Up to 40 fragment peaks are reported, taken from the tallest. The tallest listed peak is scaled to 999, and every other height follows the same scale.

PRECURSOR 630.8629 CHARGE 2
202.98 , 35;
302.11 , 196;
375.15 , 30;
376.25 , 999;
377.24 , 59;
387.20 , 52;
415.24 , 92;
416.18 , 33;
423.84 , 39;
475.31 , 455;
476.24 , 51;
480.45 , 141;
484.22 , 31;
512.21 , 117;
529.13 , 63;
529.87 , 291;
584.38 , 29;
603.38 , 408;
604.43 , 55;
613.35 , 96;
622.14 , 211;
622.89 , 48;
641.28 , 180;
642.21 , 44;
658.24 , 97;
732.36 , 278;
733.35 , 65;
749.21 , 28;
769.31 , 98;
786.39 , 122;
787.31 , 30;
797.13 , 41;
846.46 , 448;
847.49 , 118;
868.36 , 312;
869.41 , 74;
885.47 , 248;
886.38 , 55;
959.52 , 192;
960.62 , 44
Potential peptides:
  MAVLNEQVK[TMT6plex] | very high
Elemental formula: C52[13C]4H98N13[15N]O16S | Calculated mass: 1259.7110 Da | Precursor mass error: +0.2 ppm | Bond coverage: 7 of 8 | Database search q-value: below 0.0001 | Protein match: Nuclear autoantigenic sperm protein (NASP, P49321) | Location: 618-626
Assignments: b_2 at 202.98, b_3 at 302.11, y_1 at 376.25, y_1 isotope at 377.24, a_4 at 387.20, b_4 at 415.24, b_4 isotope at 416.18, y_5^2 at 423.84, y_2 at 475.31, y_2 isotope at 476.24, y_6^2 at 480.45, b_5-17 at 512.21, b_5 at 529.13, y_7^2 at 529.87, y_3 at 603.38, y_3 isotope at 604.43, precursor-18^2 at 622.14, b_6-17 at 641.28, b_6-17 isotope at 642.21, b_6 at 658.24, y_4 at 732.36, y_4 isotope at 733.35, b_7-17 at 769.31, b_7 at 786.39, b_7 isotope at 787.31, y_5 at 846.46, y_5 isotope at 847.49, b_8-17 at 868.36, b_8-17 isotope at 869.41, b_8 at 885.47, b_8 isotope at 886.38, y_6 at 959.52, y_6 isotope at 960.62

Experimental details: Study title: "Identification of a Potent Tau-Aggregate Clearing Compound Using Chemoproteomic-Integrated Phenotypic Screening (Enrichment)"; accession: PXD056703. Species: Homo sapiens. Live SH-SY5Y cells treated with probe (5 µM) ± competitor (25 µM) 30 min; lysis, CuAAC click to biotin-azide, MeOH/CHCl3 precipitation, reduction/alkylation, streptavidin enrichment, on-bead trypsin digestion, TMT labelling, fractionation; Orbitrap Fusion Lumos. Recorded for this sample: strain: SH-SY5Y; material: cell lysate; extract: streptavidin enrichment of probe-labelled proteins. The enzyme used for digestion was trypsin. The fragmentation method was CID, and the measurements were made on Orbitrap Fusion Lumos. Fragment tolerance: 0.5 m/z.